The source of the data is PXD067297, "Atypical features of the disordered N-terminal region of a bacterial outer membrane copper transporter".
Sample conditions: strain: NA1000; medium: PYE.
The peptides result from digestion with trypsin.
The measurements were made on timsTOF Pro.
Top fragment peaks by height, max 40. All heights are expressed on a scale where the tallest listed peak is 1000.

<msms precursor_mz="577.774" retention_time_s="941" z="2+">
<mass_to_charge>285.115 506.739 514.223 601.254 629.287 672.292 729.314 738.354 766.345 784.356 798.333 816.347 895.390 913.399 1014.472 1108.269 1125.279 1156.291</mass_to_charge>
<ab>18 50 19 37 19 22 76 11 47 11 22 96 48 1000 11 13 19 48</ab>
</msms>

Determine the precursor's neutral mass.
By the relation M = (m/z − 1.00728) × 2, M is 1153.533 Da.

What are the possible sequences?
{"AAVPSGASTGAHE": "firm, 99%"}

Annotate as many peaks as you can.
y2 285.12
y5 514.22
y6 601.25
y7 672.29
y8 729.31
y9 816.35
y10 913.40
y11(2+) 506.74
y9-H2O 798.33
y10-H2O 895.39

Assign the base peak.
m/z 913.399 is y10: the last 10 residues (PSGASTGAHE), charge 1+.

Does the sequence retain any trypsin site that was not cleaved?
None.